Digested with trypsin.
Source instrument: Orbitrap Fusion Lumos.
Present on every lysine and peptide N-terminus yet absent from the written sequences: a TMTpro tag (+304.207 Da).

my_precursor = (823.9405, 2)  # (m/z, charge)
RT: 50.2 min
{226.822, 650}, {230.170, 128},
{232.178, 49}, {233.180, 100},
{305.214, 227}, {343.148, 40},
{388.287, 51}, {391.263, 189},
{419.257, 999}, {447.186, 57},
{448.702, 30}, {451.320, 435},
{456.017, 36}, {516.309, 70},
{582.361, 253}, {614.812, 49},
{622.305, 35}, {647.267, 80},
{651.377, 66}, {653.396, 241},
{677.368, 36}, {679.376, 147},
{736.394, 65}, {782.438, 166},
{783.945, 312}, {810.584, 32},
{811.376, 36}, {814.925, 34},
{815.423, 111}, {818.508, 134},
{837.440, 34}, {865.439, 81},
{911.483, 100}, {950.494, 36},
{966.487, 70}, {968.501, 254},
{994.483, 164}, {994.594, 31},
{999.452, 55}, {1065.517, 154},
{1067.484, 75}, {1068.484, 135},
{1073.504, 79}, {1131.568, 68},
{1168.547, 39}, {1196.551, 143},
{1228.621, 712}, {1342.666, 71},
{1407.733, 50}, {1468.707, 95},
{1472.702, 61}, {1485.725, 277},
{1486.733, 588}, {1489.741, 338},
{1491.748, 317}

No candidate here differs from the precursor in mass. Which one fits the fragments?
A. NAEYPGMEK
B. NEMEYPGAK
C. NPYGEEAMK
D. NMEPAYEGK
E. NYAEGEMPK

C (NPYGEEAMK).

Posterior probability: 99%
Fragment annotation: {"tag ion": 305.21, "a1": 391.26, "b1": 419.26, "internal PYGE": 447.19, "y1": 451.32, "b2": 516.31, "y2": 582.36, "y8 2+": 614.81, "internal PYGEEA": 647.27, "a3": 651.38, "y3": 653.40, "b3": 679.38, "b4": 736.39, "y4": 782.44, "precursor-H2O 2+": 814.93, "precursor-NH3 2+": 815.42, "a5": 837.44, "b5": 865.44, "y5": 911.48, "y6-H2O": 950.49, "a6": 966.49, "y6": 968.50, "b6": 994.48, "b7": 1065.52, "y7": 1131.57, "b8": 1196.55, "y8": 1228.62}